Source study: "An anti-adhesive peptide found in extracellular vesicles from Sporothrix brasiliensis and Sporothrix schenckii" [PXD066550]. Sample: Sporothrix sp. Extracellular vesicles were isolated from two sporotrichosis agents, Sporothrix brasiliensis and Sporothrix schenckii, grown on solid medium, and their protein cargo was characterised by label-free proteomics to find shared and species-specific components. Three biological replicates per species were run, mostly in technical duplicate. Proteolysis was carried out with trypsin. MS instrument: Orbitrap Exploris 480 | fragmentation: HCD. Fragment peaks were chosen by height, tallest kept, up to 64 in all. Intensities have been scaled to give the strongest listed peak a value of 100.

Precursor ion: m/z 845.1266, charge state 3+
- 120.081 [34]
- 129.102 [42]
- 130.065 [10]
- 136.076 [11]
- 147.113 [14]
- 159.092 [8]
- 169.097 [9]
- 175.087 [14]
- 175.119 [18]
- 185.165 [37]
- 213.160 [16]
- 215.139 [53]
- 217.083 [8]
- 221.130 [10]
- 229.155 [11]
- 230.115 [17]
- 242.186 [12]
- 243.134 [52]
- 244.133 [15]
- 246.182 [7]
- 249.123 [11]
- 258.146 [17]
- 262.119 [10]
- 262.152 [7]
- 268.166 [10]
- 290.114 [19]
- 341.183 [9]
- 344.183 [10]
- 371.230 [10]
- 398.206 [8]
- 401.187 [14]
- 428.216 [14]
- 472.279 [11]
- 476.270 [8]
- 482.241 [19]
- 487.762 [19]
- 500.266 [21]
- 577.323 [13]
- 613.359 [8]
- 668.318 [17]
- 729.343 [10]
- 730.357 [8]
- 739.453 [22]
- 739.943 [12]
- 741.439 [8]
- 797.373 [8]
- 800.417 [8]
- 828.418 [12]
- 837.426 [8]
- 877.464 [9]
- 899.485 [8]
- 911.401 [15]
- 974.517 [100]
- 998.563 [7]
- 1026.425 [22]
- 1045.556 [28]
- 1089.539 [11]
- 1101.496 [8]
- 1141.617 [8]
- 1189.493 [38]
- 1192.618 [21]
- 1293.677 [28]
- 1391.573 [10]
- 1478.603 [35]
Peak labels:
147.113: y1
246.182: y2
476.270: y4
577.323: y5
877.464: y8
974.517: y9
487.762: y9²⁺
1045.556: y10
1192.618: y11
1293.677: y12
243.134: b2
344.183: b3
500.266: b5
613.359: b6
371.230: b7²⁺
1141.617: b11
129.102: y1-H2O
229.155: y2-NH3
215.139: a2
472.279: a5
169.097: internal AP
185.165: internal VL-CO
213.160: internal VL
221.130: internal TF-CO
242.186: internal LK
249.123: internal TF
258.146: internal TGV
398.206: internal PSNV
401.187: internal PGM[Oxidation]V
120.081: Imm-F
Potential peptides:
* IETGVLKPGM[Oxidation]VVTFAPSNVTTEVK (0.98)
Elemental formula: C113H189N27O36S | Mass error: +2.8 ppm | Explained intensity: 59% | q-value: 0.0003 | Observed mass: 2532.358 Da